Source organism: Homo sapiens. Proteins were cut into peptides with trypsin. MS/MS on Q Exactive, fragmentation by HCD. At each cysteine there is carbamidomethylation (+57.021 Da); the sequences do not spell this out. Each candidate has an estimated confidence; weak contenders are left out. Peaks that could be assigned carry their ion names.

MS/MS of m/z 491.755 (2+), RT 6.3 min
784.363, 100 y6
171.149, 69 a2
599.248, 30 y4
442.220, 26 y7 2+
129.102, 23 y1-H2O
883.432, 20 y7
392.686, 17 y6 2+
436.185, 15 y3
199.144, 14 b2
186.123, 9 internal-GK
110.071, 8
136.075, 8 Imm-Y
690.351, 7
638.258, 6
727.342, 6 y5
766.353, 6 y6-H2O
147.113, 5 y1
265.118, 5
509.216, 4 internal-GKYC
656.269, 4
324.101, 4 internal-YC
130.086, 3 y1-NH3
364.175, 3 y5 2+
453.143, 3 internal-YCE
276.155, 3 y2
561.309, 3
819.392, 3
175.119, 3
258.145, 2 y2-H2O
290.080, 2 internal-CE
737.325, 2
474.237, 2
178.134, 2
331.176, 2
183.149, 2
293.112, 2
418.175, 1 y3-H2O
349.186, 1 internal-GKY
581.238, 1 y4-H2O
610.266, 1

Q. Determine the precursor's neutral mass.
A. Neutral mass: 981.495 Da; formula: (m/z − 1.00728) × 2.

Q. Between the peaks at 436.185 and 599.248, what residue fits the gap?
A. gap=163.063; residue=tyrosine (Y); residue mass=163.063

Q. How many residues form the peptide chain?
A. 8 amino acid residues.

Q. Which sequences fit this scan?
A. VVGKYCEK, 0.99

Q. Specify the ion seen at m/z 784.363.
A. m/z 784.363, ion y6, the last 6 residues (GKYCEK), charge 1+.

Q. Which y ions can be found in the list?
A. y1, y2, y3, y4, y5, y6 and y7.

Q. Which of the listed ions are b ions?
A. b2.

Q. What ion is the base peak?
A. m/z 784.363 = y6; the last 6 residues (GKYCEK), charge 1+.